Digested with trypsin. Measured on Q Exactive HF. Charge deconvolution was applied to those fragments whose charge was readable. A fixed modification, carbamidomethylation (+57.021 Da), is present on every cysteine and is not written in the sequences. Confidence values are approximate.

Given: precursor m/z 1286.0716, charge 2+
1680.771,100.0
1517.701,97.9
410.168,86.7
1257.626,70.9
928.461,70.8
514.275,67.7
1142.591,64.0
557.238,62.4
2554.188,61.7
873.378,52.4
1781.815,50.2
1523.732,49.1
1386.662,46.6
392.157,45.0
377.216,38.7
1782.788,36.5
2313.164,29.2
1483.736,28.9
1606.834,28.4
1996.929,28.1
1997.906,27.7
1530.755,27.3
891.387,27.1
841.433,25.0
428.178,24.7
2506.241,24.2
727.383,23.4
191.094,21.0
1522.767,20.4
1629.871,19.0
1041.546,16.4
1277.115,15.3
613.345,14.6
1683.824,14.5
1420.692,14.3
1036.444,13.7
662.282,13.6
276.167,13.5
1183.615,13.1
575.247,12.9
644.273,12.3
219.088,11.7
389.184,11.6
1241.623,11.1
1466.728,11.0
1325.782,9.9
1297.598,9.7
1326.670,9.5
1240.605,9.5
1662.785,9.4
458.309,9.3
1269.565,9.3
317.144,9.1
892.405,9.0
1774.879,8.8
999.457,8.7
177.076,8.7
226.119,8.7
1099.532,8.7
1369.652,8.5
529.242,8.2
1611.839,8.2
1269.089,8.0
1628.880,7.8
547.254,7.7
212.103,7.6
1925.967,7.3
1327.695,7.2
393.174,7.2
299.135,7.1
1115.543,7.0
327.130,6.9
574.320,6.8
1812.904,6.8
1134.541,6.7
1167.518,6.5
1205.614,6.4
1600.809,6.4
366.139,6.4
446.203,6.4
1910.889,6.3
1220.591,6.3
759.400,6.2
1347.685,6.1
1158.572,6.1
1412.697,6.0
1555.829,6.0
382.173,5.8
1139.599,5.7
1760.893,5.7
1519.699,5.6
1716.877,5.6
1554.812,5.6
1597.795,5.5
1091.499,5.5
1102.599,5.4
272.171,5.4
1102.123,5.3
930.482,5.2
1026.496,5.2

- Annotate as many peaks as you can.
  {"y2": 276.167, "y3": 377.216, "y4": 514.275, "y5": 613.345, "y6": 727.383, "y7": 841.433, "y8": 928.461, "y9": 1041.546, "y10": 1142.591, "y11": 1257.626, "y12": 1386.662, "y13": 1517.701, "y14": 1680.771, "y15": 1781.815, "b4": 327.130, "b5": 428.178, "b6": 575.247, "b7": 662.282, "b9": 891.387, "y11-NH3": 1240.605, "b5-H2O": 410.168, "b6-H2O": 557.238, "b7-H2O": 644.273, "b9-H2O": 873.378, "b10-H2O": 1036.444, "a3": 212.103, "a4": 299.135, "a6": 547.254, "int(SQT)": 317.144}

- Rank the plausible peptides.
  1. [-17.0265]-QAGSTFSQTYMEDTLSNNVHTTR (confidence 0.99)

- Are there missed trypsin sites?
  None.

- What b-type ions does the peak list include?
  b4, b5, b6, b7 and b9.

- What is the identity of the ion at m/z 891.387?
  mz=891.387; ion=b9; description=the first 9 residues (QAGSTFSQT), charge 1+